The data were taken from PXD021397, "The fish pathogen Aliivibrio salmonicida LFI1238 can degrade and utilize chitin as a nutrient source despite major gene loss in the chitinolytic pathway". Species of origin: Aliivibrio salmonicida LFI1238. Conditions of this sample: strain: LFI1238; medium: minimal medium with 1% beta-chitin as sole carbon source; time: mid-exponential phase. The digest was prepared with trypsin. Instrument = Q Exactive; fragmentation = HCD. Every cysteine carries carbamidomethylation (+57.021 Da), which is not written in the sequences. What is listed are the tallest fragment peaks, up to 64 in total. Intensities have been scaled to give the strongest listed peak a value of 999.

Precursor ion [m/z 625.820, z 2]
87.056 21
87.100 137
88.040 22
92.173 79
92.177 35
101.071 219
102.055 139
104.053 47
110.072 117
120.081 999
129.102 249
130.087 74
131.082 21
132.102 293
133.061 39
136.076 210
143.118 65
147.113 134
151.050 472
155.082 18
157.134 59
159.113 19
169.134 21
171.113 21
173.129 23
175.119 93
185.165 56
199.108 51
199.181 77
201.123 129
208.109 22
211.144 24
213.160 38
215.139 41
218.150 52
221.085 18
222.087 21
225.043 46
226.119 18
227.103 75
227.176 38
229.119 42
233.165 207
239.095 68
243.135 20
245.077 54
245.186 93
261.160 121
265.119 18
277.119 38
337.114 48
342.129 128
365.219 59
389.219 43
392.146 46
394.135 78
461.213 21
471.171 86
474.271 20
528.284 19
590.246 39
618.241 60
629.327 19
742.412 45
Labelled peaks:
y1+ +I: 132.102
y2+ +L: 245.186
b2+ +FL: 261.160
b3+ +Q: 389.219
y2-H2O+: 227.176
a2+: 233.165
int PED: 342.129
int DEF: 392.146
int PEDE: 471.171
int PEDEF: 618.241
D immonium: 88.040
Q immonium: 101.071
E immonium: 102.055
F immonium: 120.081
Likeliest peptide: FLQPEDEFLI [90%]
Mods: none
Molecular formula: C60H87N11O18
Matched intensity: 44%
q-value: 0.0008
Protein match: Pimeloyl-[acyl-carrier protein] methyl ester esterase (bioH, B6EPQ0)
Residues: 252-261
Measured neutral mass: 1249.625 Da
Order not fixed by the main ion series: F1-L2, P4-F8